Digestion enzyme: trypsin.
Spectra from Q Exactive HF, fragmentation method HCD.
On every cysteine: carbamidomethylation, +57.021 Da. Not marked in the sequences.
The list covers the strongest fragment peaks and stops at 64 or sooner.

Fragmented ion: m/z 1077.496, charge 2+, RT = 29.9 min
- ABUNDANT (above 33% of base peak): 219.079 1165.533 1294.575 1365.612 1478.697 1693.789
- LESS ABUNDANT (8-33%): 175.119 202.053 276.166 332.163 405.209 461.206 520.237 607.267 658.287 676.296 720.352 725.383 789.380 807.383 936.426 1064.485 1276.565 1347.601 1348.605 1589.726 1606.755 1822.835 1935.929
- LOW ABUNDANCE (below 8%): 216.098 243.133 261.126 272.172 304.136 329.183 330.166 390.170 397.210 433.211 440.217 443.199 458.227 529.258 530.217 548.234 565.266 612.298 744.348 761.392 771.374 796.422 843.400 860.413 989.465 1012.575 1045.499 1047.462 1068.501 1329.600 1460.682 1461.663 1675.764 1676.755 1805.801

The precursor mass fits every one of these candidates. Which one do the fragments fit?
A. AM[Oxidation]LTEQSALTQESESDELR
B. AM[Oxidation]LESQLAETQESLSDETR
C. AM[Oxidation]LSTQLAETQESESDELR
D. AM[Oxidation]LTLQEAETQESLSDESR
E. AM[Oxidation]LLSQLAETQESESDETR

Option B.

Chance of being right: 99%
Ion assignments:
- 175.119: y1
- 216.098: int(SQ)
- 219.079: b2
- 243.133: int(LE)
- 261.126: int(M[Oxidation]L)
- 276.166: y2
- 329.183: int(SQL)
- 330.166: int(LES)
- 332.163: b3
- 390.170: int(M[Oxidation]LE)
- 397.210: b4-CH4SO
- 405.209: y3
- 433.211: a4
- 443.199: b4-H2O
- 458.227: int(LESQ)
- 461.206: b4
- 520.237: y4
- 548.234: b5
- 607.267: y5
- 612.298: b6-CH4SO
- 658.287: b6-H2O
- 676.296: b6
- 720.352: y6
- 725.383: b7-CH4SO
- 771.374: b7-H2O
- 789.380: b7
- 796.422: b8-CH4SO
- 807.383: y7
- 860.413: b8
- 936.426: y8
- 989.465: b9
- 1045.499: precursor-CH4SO 2+
- 1047.462: y9-NH3
- 1064.485: y9
- 1165.533: y10
- 1276.565: y11-H2O
- 1294.575: y11
- 1329.600: b12-H2O
- 1347.601: b12
- 1348.605: b12 isotope
- 1365.612: y12
- 1460.682: y13-H2O
- 1461.663: y13-NH3
- 1478.697: y13
- 1589.726: y14-NH3
- 1606.755: y14
- 1675.764: y15-H2O
- 1676.755: y15-NH3
- 1693.789: y15
- 1805.801: y16-NH3
- 1822.835: y16
- 1935.929: y17